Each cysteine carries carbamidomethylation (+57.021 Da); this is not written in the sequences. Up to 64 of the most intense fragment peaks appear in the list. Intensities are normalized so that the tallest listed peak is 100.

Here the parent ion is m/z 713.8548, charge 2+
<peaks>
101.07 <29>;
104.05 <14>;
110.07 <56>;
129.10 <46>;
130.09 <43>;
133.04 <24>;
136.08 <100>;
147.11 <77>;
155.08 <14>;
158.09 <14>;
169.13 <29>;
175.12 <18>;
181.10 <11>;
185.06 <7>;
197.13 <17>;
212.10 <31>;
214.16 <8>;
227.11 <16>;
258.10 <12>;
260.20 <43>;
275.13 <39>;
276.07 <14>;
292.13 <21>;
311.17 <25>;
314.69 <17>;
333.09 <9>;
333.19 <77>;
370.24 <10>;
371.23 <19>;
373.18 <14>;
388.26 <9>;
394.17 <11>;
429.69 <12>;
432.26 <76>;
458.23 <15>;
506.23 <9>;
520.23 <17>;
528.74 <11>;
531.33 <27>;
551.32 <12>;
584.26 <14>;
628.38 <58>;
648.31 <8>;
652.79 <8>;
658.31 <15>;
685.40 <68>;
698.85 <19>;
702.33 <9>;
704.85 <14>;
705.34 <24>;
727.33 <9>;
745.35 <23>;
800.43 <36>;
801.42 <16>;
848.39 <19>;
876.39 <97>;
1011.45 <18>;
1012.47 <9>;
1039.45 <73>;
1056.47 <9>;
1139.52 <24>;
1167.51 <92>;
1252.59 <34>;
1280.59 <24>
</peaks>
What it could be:
1. SRAE[Methyl]AESMYQIK (confidence 0.80)
2. SR[Methyl]AEAESMYQIK (confidence 0.05)
The peaks do not settle the modification site.
From protein: Keratin, type II cytoskeletal 8 (KRT8, P05787)
Residues: 274-285
Protein's organism: Homo sapiens
Peak annotations, taking the likeliest candidate:
  147.11 y1
  260.20 y2
  388.26 y3
  551.32 y4
  458.23 b4
  658.31 b6
  745.35 b7
  373.18 b7²⁺
  876.39 b8
  1039.45 b9
  520.23 b9²⁺
  1167.51 b10
  584.26 b10²⁺
  1280.59 b11
  129.10 y1-H2O
  130.09 y1-NH3
  370.24 y3-H2O
  371.23 y3-NH3
  227.11 b2-NH3
  727.33 b7-H2O
  429.69 b8-H2O²⁺
  848.39 a8
  1139.52 a10
  1252.59 a11
  704.85 precursor-H2O²⁺
  705.34 precursor-NH3²⁺
  292.13 internal YQ
  101.07 Imm-Q
  104.05 Imm-M
  136.08 Imm-Y

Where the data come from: The sample analysed here came from Homo sapiens. The sample: material: cell line lysate, R-catcher-enriched proteins; treatment: R-catcher pull-down (N-terminal arginylation binder); extract: whole-protein tryptic digest, high-pH RPLC fractionated; fraction: high-pH fraction 03. The proteins underwent trypsin digestion. Fragmentation: HCD; instrument: Q Exactive.